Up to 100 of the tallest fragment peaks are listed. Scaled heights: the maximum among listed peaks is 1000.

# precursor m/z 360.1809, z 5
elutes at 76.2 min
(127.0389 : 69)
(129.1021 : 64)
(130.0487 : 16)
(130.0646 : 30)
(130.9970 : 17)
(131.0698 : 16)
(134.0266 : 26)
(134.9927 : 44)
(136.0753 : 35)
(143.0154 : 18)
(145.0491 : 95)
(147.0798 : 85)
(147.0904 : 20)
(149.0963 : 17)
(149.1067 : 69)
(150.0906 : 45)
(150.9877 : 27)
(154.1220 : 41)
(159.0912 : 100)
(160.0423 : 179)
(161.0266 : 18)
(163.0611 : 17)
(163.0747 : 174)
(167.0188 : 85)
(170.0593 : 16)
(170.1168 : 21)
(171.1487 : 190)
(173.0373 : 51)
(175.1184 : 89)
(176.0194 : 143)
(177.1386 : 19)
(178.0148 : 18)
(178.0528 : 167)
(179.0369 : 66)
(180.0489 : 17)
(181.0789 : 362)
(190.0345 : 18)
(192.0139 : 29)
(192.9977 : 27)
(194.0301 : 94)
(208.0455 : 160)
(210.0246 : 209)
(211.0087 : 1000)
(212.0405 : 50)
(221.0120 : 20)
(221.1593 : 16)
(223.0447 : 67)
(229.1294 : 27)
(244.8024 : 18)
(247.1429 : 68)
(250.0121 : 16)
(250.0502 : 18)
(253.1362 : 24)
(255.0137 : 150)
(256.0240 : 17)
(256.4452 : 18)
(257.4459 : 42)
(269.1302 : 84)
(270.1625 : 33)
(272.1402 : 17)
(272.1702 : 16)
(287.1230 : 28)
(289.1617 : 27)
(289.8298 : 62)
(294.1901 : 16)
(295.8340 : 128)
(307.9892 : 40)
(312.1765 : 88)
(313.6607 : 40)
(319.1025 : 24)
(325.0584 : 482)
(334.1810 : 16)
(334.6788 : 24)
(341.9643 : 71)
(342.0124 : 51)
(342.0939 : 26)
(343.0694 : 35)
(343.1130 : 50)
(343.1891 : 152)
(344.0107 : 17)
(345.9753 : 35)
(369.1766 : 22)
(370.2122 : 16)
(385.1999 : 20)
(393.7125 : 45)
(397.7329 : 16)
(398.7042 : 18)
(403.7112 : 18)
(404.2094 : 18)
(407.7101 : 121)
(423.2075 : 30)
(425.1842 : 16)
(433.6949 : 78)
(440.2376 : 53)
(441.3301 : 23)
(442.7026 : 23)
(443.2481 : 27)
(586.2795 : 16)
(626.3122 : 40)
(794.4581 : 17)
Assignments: 159.09 = imm(W), 175.12 = y1, 229.13 = b5^3+, 272.14 = b6^3+, 312.18 = y2, 313.66 = y4^2+, 334.18 = b5-H2O^2+, 334.68 = b5-NH3^2+, 343.19 = b5^2+, 369.18 = y5-H2O^2+, 398.70 = b6-H2O^2+, 407.71 = b6^2+, 423.21 = y3-NH3, 433.69 = y6-H2O^2+, 440.24 = y3, 442.70 = y6^2+, 626.31 = y4
Proposed peptides:
1) RRKEDEVEEWQHR, probability 0.90
Formula: C75H117N27O25; Monoisotopic mass: 1795.8714 Da; Error: -1.8 ppm; Share of listed intensity explained: 14%; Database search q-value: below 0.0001

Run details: The study covers Homo sapiens and Mus musculus. The protein sample was treated with trypsin for digestion. What were the spectra measured on? Q Exactive.